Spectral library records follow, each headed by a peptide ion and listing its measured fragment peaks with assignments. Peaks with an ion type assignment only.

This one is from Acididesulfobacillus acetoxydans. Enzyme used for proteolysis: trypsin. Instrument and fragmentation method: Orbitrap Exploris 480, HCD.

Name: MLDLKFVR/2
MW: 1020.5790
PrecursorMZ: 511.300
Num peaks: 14
104.053 446 imm. M
120.082 313 imm. F
175.121 318 y1
217.137 764 a2
245.131 173 b2
360.162 340 b3
389.238 301 y6++
421.259 257 y3
445.777 291 y7++
502.284 120 precursor-H2O++
549.353 322 y4
662.436 411 y5
777.464 999 y6
890.552 319 y7
Confidence in the match: 0.99

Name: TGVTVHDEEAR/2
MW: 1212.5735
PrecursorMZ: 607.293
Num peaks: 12
110.073 144 imm. H
175.121 291 y1
258.146 201 b3
341.186 230 b4-H2O
359.196 166 b4
378.670 307 y6++
478.728 310 y8++
504.243 228 y4
619.271 364 y5
756.334 999 y6
855.406 396 y7
956.452 585 y8
Confidence in the match: 0.90

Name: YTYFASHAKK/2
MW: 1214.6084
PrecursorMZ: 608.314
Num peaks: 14
110.072 378 imm. H
129.103 507 y1-H2O
136.076 999 imm. Y
147.114 400 y1
237.125 615 a2
247.109 178 b2-H2O
265.118 270 b2
476.263 223 y8++
476.763 260 y8++ iso1
526.783 155 y9++
570.338 173 y5
641.373 415 y6
788.444 418 y7
951.511 864 y8
Confidence in the match: 0.99